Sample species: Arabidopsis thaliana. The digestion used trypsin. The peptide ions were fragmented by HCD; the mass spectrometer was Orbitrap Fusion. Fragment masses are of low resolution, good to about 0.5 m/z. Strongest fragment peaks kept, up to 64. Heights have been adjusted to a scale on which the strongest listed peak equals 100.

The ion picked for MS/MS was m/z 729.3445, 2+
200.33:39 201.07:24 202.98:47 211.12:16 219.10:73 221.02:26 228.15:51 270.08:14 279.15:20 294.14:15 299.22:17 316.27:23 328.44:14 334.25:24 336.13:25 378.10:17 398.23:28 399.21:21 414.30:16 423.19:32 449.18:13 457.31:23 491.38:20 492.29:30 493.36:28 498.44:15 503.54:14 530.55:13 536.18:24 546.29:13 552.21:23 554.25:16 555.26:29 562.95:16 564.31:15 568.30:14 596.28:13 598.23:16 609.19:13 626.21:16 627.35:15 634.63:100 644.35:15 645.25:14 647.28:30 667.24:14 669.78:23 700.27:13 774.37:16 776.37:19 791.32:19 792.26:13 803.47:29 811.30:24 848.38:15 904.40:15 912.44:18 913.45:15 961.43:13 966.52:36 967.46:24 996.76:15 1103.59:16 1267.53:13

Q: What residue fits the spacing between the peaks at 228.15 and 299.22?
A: That is a gap of 71.07, so it matches alanine (A) (residue mass 71.04).

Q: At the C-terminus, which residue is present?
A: Leucine or isoleucine (L/I).

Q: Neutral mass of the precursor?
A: Evaluating 2 × (m/z − 1.00728) gives 1456.674 Da.

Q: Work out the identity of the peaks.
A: 219.10 y2, 334.25 y3, 554.25 y5, 667.24 y6, 228.15 b2, 299.22 b3, 414.30 b4, 644.35 b6, 791.32 b7, 904.40 b8, 961.43 b9, 201.07 y2-18, 536.18 y5-18, 211.12 b2-17, 626.21 b6-18, 774.37 b7-17, 200.33 a2

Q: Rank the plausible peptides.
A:
#1 NIADTEFLGYDSL | 99%

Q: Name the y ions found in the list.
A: y2, y3, y5 and y6.

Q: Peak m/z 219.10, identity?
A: mz=219.10; ion=y2; description=the last 2 residues (SL), charge 1+

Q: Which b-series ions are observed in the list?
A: b2, b3, b4, b6, b7, b8 and b9.

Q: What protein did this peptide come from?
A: Alanine--tRNA ligase, chloroplastic/mitochondrial (EMB86, Q9FFC7), residues 537 to 549 (shared; other genes: 2).